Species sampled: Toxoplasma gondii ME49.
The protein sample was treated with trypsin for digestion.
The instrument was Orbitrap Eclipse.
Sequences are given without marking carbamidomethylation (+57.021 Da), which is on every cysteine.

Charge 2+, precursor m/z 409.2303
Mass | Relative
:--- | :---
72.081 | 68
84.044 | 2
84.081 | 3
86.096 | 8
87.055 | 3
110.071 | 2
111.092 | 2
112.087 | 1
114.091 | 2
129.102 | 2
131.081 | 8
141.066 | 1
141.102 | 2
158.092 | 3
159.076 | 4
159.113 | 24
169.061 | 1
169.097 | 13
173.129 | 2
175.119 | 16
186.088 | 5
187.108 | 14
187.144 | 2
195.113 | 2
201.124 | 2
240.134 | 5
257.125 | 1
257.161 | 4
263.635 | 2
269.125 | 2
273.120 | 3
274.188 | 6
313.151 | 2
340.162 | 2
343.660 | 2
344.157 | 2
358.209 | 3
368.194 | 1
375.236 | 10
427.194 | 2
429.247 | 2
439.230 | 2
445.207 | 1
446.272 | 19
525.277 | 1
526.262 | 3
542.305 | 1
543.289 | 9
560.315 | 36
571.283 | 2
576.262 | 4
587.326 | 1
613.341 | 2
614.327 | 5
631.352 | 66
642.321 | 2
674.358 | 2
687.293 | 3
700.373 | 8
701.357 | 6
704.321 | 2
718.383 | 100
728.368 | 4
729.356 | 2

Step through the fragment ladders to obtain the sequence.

The precursor m/z of 409.2303 at charge 2+ translates to a neutral mass of 816.446 Da.

Reading the y ions from the C-terminus, with water plus a proton (19.018) as the start:
y1 175.119: +156.101 = R
y2 274.188: +99.069 = V
y3 375.236: +101.048 = T
y4 446.272: +71.036 = A
y5 560.315: +114.043 = N
y6 631.352: +71.037 = A
y7 718.383: +87.031 = S
From: last y ion; to: whole peptide (MH+); difference: 99.07 = V

The peptide matched here is VSANATVR; its mass is calculated as 816.445 Da.

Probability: 99%
Fragment matches:
y1	175.119
y2	274.188
y3	375.236
y4	446.272
y5	560.315
y6	631.352
y7	718.383
b2	187.108
y1-NH3	158.092
y2-NH3	257.161
y3-NH3	358.209
y4-NH3	429.247
y5-H2O	542.305
y5-NH3	543.289
y6-H2O	613.341
y6-NH3	614.327
y7-H2O	700.373
y7-NH3	701.357
b2-H2O	169.097
b3-H2O	240.134
b6-H2O	526.262
a2	159.113
internal SA-CO	131.081
internal SA-H2O	141.066
internal SA	159.076
internal TV-CO	173.129
internal AN	186.088
internal TV	201.124
internal ANA	257.125
internal SAN	273.120
internal SANA	344.157
imm(V)	72.081
imm(N)	87.055
imm(R-NH3)	112.087